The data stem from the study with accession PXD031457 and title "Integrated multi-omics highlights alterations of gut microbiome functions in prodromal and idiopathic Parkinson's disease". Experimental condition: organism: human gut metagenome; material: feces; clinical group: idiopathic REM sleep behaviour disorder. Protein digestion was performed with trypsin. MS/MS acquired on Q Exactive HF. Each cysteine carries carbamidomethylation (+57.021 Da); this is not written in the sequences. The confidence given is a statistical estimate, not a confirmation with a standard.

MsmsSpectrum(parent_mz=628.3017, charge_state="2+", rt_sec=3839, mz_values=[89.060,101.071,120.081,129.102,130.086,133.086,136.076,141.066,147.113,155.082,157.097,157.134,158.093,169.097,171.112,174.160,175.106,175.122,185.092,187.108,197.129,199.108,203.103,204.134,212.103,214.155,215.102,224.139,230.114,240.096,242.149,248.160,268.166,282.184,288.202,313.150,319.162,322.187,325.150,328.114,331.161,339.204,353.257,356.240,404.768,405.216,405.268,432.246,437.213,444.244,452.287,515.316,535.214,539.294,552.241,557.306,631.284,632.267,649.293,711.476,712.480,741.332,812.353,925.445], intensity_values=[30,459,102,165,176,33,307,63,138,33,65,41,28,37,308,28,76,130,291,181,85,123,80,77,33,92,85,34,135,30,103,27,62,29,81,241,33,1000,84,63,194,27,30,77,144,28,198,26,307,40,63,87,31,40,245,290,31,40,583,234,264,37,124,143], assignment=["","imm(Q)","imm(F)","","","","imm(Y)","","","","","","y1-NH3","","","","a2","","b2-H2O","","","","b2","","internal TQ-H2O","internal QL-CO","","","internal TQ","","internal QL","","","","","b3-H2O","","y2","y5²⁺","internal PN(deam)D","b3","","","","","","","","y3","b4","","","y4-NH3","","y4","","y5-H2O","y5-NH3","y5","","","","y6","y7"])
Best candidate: TTQLYPN(deam)DFR (high, 99%)
Modified residues: deamidation on N7 | Monoisotopic mass: 1254.5881 Da | Error: +0.6 ppm | Intensity explained: 57% | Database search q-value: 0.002 | Precursor neutral mass: 1254.589 Da | Stretches of unproven order: F9-R10